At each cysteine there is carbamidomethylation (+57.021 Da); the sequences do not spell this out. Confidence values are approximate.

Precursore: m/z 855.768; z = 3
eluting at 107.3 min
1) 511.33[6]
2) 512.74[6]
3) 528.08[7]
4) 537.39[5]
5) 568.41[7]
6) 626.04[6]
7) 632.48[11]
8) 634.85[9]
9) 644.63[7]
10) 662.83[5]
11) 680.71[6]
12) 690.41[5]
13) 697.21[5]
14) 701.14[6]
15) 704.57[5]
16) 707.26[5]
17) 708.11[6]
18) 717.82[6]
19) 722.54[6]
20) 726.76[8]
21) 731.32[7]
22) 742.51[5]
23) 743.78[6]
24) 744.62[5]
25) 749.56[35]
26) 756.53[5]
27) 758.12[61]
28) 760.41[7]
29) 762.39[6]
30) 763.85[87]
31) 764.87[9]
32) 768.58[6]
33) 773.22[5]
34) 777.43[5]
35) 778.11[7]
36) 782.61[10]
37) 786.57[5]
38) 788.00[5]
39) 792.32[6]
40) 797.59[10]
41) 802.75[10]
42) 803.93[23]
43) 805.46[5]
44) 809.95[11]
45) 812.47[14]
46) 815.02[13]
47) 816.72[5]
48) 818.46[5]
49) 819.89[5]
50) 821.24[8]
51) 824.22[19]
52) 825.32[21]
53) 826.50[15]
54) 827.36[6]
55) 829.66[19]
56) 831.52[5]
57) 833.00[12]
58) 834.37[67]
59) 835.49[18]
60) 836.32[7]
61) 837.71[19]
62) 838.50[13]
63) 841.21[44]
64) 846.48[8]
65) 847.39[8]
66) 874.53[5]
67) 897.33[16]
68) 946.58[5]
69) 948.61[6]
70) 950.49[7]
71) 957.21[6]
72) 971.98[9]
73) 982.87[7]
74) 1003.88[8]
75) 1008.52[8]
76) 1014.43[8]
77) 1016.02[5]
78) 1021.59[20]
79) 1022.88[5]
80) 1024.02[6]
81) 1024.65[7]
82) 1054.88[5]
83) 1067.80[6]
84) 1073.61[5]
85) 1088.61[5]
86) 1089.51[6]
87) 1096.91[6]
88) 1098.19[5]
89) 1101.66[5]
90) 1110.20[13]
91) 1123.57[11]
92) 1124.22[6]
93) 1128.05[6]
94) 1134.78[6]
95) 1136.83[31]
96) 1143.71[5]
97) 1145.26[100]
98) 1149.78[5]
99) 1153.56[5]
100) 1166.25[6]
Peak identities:
632.48,y6
874.53,y8
1021.59,y9
1134.78,y10
897.33,y17++
1003.88,y19++
1145.26,y22++
1110.20,b21++
837.71,b16-H2O++
763.85,y22+++ or b15-H2O++
812.47,b8-H2O or y23-H2O+++
Match: IYPGENVGRGGDDTLFAK(carb)IDGTVK, good
Elemental formula: C112H177N31O38
Calculated mass: 2564.2871 Da
Explained intensity: 26%
Bond coverage: 8 of 23
Species: Bacillus subtilis
Neutral mass: 2564.282 Da

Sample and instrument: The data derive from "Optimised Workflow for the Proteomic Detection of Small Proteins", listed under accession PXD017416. The sample was taken from Bacillus subtilis subsp. subtilis str. 168. Sample details: strain: 168 trp+; material: cells; extract: Lys-C digest; method: LTQ Orbitrap Elite, CID. Fragmentation method: CID. Fragment tolerance: 0.5 m/z.